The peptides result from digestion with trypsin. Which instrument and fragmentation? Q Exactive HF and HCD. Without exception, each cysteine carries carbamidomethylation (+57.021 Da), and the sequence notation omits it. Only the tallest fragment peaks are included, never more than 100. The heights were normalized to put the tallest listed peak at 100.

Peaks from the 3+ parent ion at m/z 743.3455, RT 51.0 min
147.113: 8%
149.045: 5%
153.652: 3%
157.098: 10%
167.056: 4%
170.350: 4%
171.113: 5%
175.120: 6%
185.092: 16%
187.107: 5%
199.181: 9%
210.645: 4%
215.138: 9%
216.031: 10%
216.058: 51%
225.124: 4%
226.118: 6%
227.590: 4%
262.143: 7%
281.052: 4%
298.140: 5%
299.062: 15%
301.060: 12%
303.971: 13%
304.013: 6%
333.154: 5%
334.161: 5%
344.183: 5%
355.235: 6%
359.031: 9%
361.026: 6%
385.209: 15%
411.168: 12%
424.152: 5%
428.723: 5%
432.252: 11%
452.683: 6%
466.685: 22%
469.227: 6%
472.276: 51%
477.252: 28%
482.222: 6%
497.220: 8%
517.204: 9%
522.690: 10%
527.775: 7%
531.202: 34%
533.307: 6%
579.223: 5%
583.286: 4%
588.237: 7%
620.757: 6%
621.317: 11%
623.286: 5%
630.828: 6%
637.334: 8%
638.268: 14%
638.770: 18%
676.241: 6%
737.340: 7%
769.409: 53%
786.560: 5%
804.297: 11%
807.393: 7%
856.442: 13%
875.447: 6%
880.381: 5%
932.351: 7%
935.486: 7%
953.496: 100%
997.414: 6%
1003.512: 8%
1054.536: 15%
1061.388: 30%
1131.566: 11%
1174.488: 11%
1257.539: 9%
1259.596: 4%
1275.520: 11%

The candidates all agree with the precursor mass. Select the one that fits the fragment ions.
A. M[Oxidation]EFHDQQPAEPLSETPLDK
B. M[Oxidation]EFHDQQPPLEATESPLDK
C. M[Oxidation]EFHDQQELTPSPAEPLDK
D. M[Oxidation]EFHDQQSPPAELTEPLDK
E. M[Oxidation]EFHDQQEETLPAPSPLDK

C = M[Oxidation]EFHDQQELTPSPAEPLDK. Counting the matched b and y ions gives 8 for A, 8 for B, 21 for C, 8 for D and 10 for E.

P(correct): 99%
Peaks accounted for: 147.113 y1; 157.098 int PS-CO; 185.092 int PS; 215.138 int LT; 262.143 y2; 298.140 int PAE; 344.183 int ELT; 385.209 y7²⁺; 424.152 b3; 428.723 y8²⁺; 466.685 b7²⁺; 472.276 y4; 477.252 y9²⁺; 482.222 int PSPAE; 522.690 b8-NH3²⁺; 527.775 y10²⁺; 531.202 b8²⁺; 579.223 b9-NH3²⁺; 638.268 b10²⁺; 638.770 b10²⁺+i; 676.241 b5; 737.340 prec-H2O³⁺; 769.409 y7; 804.297 b6; 856.442 y8; 932.351 b7; 935.486 y9-H2O; 953.496 y9; 1054.536 y10; 1061.388 b8; 1174.488 b9; 1257.539 b10-H2O; 1275.520 b10